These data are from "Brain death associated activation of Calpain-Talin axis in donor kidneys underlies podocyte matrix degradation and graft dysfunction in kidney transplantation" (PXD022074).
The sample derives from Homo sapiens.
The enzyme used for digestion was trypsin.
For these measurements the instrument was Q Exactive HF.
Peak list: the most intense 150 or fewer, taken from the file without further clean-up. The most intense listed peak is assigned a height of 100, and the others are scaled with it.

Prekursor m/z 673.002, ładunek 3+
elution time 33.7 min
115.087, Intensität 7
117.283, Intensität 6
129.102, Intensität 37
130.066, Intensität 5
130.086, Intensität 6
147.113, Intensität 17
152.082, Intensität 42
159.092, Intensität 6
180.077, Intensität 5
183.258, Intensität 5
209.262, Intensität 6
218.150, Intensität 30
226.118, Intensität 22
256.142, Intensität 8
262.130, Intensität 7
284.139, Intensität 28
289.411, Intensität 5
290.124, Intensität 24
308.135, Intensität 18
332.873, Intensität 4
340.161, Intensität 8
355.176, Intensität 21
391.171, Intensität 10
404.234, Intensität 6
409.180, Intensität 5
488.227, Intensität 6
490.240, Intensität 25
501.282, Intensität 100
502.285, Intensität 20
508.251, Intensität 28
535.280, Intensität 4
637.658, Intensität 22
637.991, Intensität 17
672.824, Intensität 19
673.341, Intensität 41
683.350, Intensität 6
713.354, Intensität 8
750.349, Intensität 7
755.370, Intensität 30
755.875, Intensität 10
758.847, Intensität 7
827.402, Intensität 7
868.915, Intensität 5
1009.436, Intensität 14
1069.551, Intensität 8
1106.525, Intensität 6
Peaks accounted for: 147.113 (y1 +K) | 218.150 (y2 +A) | 404.234 (y3 +W) | 501.282 (y4 +P) | 713.354 (y6 +PD) | 827.402 (y7 +N) | 1069.551 (y10 +GGK) | 535.280 (y10++) | 755.370 (y14++) | 180.077 (b1 +(+42.01)-H) | 308.135 (b2 +Q) | 409.180 (b3 +T) | 508.251 (b4 +V) | 758.847 (b14++) | 129.102 (y1-H2O) | 130.086 (y1-NH3) | 290.124 (b2-H2O) | 391.171 (b3-H2O) | 490.240 (b4-H2O) | 750.349 (b14-NH3++) | 152.082 (a1) | 226.118 (int PQ) | 256.142 (int PW-CO) | 284.139 (int PW) | 340.161 (int PQN) | 355.176 (int PWA) | 159.092 (immonium W) | 502.285 (y4 13C) | 755.875 (y14++ 13C)
Candidate peptides: {"(+42.01)-HQTVPQNTGGKNPDPWAK": "good"}
Mods: acetylation on the N-terminus
Bonds covered: 11 of 17
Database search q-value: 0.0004
Species: Homo sapiens
Observed mass: 2015.984 Da
Residues the ladder does not order: P5-T8, G9-K11, P13-D14